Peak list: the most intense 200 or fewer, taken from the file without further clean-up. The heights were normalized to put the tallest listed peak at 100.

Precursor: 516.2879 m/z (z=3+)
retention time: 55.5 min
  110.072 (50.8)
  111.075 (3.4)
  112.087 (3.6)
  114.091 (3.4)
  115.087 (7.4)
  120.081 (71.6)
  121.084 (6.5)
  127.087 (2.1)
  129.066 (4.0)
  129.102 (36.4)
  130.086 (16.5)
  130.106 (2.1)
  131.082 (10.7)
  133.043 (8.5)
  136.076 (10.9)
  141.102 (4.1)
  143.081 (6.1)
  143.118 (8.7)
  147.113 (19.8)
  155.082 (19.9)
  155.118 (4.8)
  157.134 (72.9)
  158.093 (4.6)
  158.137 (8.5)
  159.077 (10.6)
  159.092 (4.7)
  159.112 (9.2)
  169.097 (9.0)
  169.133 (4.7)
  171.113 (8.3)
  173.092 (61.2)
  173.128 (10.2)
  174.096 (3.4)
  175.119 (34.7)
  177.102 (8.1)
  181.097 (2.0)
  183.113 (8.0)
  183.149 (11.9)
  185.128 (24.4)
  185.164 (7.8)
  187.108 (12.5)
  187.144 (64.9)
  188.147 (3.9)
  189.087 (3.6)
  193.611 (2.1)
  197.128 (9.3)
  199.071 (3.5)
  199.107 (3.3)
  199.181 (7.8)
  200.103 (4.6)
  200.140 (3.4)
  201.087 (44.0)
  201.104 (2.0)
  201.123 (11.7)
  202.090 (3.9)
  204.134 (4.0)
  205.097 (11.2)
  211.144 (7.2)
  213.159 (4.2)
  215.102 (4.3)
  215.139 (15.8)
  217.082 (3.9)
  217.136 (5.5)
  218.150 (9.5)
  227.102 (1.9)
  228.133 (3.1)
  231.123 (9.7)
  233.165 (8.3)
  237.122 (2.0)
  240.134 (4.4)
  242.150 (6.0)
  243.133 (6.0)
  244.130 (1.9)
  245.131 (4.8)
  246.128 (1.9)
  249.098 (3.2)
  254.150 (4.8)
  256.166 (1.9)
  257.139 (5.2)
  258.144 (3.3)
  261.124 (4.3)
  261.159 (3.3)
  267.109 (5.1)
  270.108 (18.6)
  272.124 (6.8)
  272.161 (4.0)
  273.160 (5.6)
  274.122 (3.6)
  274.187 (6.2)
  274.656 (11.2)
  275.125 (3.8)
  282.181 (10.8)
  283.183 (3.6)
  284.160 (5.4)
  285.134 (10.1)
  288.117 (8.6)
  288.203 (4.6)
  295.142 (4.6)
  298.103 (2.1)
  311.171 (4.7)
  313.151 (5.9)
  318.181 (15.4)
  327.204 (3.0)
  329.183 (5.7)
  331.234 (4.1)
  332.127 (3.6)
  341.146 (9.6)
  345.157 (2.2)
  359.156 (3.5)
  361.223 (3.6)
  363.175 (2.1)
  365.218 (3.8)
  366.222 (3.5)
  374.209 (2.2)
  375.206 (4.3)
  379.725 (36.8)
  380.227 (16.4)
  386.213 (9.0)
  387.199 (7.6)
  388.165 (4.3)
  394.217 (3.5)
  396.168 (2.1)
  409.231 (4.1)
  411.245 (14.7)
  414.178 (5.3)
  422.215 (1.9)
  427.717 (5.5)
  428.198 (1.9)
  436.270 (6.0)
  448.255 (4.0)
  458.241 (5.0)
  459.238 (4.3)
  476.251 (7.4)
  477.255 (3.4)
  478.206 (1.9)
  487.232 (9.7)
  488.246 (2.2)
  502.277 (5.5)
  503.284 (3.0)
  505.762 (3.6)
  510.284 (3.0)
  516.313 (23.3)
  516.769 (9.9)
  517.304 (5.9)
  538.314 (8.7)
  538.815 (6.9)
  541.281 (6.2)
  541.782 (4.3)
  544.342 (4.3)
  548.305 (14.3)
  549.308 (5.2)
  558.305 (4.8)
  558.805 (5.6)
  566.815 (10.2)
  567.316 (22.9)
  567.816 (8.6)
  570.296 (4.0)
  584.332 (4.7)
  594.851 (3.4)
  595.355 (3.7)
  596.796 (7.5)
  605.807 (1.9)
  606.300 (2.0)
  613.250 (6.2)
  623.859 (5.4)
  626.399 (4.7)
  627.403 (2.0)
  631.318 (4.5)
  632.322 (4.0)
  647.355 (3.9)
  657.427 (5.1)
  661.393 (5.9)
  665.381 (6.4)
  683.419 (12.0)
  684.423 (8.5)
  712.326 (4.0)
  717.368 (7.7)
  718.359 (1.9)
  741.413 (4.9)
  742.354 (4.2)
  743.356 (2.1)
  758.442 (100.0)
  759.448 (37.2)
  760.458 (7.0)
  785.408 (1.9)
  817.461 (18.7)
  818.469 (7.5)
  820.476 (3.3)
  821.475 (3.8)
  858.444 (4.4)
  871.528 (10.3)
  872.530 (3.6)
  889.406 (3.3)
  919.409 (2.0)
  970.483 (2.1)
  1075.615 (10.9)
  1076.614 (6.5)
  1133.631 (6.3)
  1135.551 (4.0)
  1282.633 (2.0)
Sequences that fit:
- AESALGFIPLHHVR (confidence 99%)
Modified residues: none
Formula: C71H111N21O18
Mass error: +0.2 ppm
Matched intensity: 39%
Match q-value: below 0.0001
Organism: Myxococcus xanthus
Residues whose order the peaks leave open: A1-E2, G6-F7
Annotated peaks:
ion	m/z
immonium H	110.072
immonium H isotope	111.075
immonium R-NH3	112.087
immonium F	120.081
immonium F isotope	121.084
y1-NH3+	158.093
a2+	173.092
a2+ isotope	174.096
y1+	175.119
b2+	201.087
b2+ isotope	202.090
int. ALG	242.150
int. SAL-H2O	254.150
b3-H2O+	270.108
int. SAL	272.161
y2+	274.187
y4++	274.656
b3+	288.117
int. LGF	318.181
int. SALG	329.183
b4-H2O+	341.146
b4+	359.156
y6++	379.725
y6++ isotope	380.227
y3-NH3+	394.217
y3+	411.245
y7++	436.270
parent-H2O+++	510.284
y9++	538.314
y9++ isotope	538.815
y4+	548.305
y4+ isotope	549.308
int. PLHHV	584.332
y10++	594.851
y10++ isotope	595.355
y5+	661.393
y12-NH3++	665.381
y6-NH3+	741.413
y6+	758.442
y6+ isotope	759.448
y6+ 2nd isotope	760.458
y7+	871.528
y7+ isotope	872.530
y9+	1075.615
y9+ isotope	1076.614
Likely interfering peptide: AIVDDKHFFEVQEHFAK [z=4] - y1+ 147.113, b2+ 185.128, y2+ 218.150, y3+ 365.218, y4+ 502.277, y5+ 631.318, y7+ 858.444

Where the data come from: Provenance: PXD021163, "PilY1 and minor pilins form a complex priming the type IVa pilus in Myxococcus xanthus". The specimen is from Myxococcus xanthus DK 1622. Experimental condition: strain: DK1622 derivative. For digestion, trypsin was used. Instrument = Q Exactive.